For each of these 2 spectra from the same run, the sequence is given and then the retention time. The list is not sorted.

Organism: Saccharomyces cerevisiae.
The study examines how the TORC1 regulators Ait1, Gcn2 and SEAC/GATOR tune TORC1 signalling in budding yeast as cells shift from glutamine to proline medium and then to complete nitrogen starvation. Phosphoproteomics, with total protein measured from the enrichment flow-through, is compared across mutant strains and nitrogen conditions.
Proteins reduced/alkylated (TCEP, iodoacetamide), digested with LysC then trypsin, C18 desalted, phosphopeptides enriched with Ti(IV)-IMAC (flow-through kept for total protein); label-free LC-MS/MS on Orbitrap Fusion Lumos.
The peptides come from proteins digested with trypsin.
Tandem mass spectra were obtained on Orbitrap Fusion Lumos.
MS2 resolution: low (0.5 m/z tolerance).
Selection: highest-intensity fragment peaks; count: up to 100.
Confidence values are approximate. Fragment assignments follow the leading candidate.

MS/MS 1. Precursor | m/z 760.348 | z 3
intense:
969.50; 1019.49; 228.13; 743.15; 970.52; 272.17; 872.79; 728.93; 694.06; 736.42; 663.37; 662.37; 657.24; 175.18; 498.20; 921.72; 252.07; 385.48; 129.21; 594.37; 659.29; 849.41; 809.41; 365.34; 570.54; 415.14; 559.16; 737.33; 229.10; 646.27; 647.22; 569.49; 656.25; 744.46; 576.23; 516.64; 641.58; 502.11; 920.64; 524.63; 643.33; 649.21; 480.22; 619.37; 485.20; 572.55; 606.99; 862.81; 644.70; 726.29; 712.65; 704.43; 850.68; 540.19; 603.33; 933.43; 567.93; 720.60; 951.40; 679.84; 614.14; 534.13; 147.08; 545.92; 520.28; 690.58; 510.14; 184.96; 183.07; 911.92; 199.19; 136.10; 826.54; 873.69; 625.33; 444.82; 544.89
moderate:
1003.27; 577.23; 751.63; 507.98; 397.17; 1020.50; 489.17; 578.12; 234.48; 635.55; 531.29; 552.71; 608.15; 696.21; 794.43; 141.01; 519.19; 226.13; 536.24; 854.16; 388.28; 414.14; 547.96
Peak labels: 175.18: y1 +R; 272.17: y2 +P; 385.48: y3 +I; 498.20: y4 +L; 569.49: y5 +A; 743.15: y7 +SS; 969.50: y9 +PE; 228.13: b2 +IN; 576.23: b5 +NPH; 704.43: b12^2; 606.99: b11-98^2; 970.52: y9 M+1
Suggested sequence: INNPHEGHDS[Phospho]EPESSALIPR
Estimated confidence: 99%
RT: 74.1 min

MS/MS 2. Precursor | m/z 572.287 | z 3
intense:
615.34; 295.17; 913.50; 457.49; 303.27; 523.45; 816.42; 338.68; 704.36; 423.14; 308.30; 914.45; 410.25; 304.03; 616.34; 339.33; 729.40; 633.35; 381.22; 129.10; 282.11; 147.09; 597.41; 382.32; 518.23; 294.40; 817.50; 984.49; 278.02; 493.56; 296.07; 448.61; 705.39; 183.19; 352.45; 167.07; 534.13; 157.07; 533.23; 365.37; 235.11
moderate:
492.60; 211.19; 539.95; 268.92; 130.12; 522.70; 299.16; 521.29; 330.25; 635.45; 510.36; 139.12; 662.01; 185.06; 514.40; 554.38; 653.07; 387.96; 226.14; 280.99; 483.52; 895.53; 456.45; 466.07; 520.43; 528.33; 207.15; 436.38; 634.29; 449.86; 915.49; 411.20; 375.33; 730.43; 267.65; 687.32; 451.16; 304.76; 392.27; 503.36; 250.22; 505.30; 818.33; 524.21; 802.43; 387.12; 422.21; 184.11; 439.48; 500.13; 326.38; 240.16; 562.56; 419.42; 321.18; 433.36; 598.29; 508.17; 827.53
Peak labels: 147.09: y1 +K; 381.22: y3 +SF; 518.23: y4 +H; 615.34: y5 +P; 308.30: y5^2; 729.40: y6 +N; 816.42: y7 +S; 913.50: y8 +P; 457.49: y8^2; 984.49: y9 +A; 662.01: y12^2 +KPI; 521.29: b4; 802.43: b7 +PIA; 129.10: y1-18; 167.07: b2-98; 295.17: b3-98; 633.35: b6-98; 539.95: precursor-98^3; 616.34: y5 M+1; 634.29: b6-98 M+1; 730.43: y6 M+1; 817.50: y7 M+1; 914.45: y8 M+1
Suggested sequence: S[Phospho]PQKPIAPSNPHSFK
Estimated confidence: 99%
RT: 58.3 min